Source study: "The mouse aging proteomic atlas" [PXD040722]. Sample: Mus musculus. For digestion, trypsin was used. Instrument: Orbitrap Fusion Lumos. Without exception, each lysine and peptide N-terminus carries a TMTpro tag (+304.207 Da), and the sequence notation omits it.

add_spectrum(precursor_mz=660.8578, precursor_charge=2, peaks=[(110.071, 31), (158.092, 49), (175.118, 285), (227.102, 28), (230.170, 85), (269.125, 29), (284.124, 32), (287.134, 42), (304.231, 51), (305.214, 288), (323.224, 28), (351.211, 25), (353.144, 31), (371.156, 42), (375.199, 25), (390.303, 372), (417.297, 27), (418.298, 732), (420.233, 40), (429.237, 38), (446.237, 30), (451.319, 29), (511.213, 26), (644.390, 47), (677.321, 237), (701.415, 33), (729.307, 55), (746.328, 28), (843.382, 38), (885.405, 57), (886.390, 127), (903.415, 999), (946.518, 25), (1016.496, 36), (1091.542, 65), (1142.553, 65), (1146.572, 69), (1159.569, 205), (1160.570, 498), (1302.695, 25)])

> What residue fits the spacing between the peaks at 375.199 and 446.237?
A residue mass of 71.037, that of alanine (A), matches the observed gap of 71.038.

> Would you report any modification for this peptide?
No, none.

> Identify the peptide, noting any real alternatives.
IPEGSSAAER
Probability: 99%
Competing matches: none close

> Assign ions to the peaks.
y1-NH3 (158.092), y1 (175.118), int. PE (227.102), int. PEG (284.124), y2-NH3 (287.134), cleaved tag (305.214), int. PEGS (371.156), y3 (375.199), a1 (390.303), b1 (418.298), y4 (446.237), b3 (644.390), y7 (677.321), b4 (701.415), y9-H2O (885.405), y9-NH3 (886.390), y9 (903.415), b7 (946.518)

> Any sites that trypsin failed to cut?
None.

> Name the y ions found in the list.
y1, y3, y4, y7 and y9.

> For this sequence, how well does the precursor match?
Since the calculated m/z is 660.8576, the error works out to +0.4 ppm.

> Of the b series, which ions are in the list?
b1, b3, b4 and b7.